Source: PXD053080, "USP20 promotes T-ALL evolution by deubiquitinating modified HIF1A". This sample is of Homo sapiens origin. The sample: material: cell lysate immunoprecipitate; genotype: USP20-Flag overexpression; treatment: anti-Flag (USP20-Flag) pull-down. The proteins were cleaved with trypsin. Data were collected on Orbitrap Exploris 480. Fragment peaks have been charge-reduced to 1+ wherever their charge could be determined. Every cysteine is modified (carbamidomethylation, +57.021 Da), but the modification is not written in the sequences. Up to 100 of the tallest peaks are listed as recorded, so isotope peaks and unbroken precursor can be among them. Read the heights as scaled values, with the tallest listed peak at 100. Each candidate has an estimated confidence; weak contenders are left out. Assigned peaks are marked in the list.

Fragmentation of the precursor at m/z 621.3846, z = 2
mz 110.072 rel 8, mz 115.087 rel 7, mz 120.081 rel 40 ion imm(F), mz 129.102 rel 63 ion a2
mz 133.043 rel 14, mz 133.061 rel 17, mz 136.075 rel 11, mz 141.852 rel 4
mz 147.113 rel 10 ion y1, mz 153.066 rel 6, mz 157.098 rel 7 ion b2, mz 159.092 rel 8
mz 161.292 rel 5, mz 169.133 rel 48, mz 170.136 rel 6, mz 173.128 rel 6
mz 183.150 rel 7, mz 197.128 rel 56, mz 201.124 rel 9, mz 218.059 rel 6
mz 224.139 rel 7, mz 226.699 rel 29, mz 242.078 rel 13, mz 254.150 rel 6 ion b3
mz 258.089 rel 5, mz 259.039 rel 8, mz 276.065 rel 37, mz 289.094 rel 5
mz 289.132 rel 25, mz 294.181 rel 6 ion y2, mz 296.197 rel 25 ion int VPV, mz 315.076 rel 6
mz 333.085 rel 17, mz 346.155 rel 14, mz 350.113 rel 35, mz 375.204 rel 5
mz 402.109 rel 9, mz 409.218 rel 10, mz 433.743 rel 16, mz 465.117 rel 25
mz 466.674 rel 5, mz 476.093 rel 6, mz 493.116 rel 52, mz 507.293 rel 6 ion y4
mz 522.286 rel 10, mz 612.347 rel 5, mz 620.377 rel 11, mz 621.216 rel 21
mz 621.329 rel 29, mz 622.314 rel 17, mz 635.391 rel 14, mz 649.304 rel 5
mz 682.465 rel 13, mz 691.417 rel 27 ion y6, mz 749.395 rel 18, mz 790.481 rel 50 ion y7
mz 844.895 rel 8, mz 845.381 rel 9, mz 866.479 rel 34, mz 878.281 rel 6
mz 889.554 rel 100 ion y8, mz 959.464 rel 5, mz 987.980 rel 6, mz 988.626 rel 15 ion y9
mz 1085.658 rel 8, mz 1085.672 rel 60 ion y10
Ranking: {"GVPVVVALNVFK": "firm"}
Mods: none | Error: +0.2 ppm | Cleavages seen: 8 of 11 | Protein's organism: Homo sapiens | Cleavage: one end was not made by the enzyme | Order not shown by the fragments: G1-V2, A7-L8, N9-V10